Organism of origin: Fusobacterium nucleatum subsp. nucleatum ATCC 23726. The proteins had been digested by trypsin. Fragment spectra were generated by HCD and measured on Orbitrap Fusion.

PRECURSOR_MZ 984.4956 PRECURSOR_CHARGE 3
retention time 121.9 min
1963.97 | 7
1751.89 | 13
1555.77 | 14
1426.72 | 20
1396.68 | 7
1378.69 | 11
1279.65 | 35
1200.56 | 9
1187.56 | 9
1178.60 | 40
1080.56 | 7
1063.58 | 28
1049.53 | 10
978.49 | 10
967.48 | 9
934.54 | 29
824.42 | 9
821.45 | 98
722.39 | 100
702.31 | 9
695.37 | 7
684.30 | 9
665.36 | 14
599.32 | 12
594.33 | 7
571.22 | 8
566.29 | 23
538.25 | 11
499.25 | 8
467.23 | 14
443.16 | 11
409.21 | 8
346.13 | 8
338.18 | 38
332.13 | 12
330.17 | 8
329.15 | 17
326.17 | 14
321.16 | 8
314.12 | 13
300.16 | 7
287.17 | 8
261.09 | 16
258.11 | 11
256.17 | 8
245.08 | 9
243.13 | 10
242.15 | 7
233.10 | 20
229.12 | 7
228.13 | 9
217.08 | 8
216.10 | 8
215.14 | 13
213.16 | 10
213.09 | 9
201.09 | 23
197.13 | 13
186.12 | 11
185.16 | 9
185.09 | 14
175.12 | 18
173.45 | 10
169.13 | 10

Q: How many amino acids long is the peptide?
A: It has 26 residues.

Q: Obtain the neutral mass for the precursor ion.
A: Computed: 2950.465 Da. Method: (m/z − 1.00728) × 3.

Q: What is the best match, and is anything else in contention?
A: EMAEQLTGKPDPVEFTDEIVGVVEYR, 90%

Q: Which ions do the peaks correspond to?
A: y1 at 175.12; y2 at 338.18; y3 at 467.23; y4 at 566.29; y5 at 665.36; y6 at 722.39; y7 at 821.45; y8 at 934.54; y9 at 1063.58; y10 at 1178.60; y11 at 1279.65; y12 at 1426.72; y13 at 1555.77; y15 at 1751.89; y17 at 1963.97; b2 at 261.09; b3 at 332.13; b6 at 702.31; b11 at 1200.56; b13 at 1396.68; y2-NH3 at 321.16; b3-H2O at 314.12; b4-H2O at 443.16; b5-H2O at 571.22; b6-H2O at 684.30; a2 at 233.10; internal PV-CO at 169.13; internal PD-CO at 185.09; internal IV-CO at 185.16; internal GK at 186.12; internal PV at 197.13; internal AE at 201.09; internal PD at 213.09; internal IV at 213.16; internal LT at 215.14; internal TD at 217.08; internal VE at 229.12; internal QL at 242.15; internal EI at 243.13; internal DE at 245.08; internal VGV at 256.17; internal EQ at 258.11; internal TGK at 287.17; internal PVE at 326.17; internal AEQ at 329.15; internal TDE at 346.13; internal PDPV at 409.21; internal PDPVE at 538.25

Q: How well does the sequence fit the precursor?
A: +12.9 ppm, based on a calculated m/z of 984.4829.

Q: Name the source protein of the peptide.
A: Citrate lyase alpha chain (citF, D5RB15), residues 478 to 503.